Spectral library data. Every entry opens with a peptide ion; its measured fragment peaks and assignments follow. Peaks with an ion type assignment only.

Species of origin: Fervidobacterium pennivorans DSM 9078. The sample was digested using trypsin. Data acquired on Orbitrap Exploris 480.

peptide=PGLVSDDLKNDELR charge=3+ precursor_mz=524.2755
127.09	211	a2
143.12	173	internal-GL-CO
155.08	753	b2
158.09	73	y1-NH3
171.11	198	internal-GL
175.12	419	y1
187.11	73	internal-VS
240.17	90	a3
242.19	225	internal-LK
268.17	432	b3
271.18	121	y2-NH3
288.20	784	y2
318.09	144	internal-SDD
339.24	119	a4
367.24	108	b4
387.71	209	y6^2
417.25	365	y3
444.25	213	y7^2
501.77	75	y8^2
532.27	166	y4
559.28	146	y9^2
569.29	78	b6
602.79	564	y10^2
646.32	999	y5
652.33	361	y11^2
684.32	189	b7
708.87	83	y12^2
737.38	346	y13^2
774.41	437	y6
887.50	201	y7
1002.52	131	y8
1204.58	519	y10
Match probability: 0.99

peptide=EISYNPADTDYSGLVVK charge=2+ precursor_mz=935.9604
129.10	248	y1-H2O
130.09	55	y1-NH3
136.08	459	imm Y
147.11	133	y1
169.10	72	internal-PA
171.11	42	internal-GL
215.14	370	a2
223.11	267	internal-SY-CO
225.12	68	b2-H2O
243.13	208	b2
246.18	142	y2
251.10	193	internal-SY
278.11	114	internal-YN
284.13	87	internal-PAD
312.16	326	b3-H2O
330.17	160	b3
345.25	70	y3
365.15	156	internal-SYN
500.20	99	internal-PADTD
515.35	83	y5
602.39	105	y6
632.83	187	y12^2
765.45	125	y7
880.48	101	y8
981.53	178	y9
1096.56	204	y10
1167.59	129	y11
1246.63	59	y12-H2O
1264.64	999	y12
1378.68	192	y13
Match probability: 0.99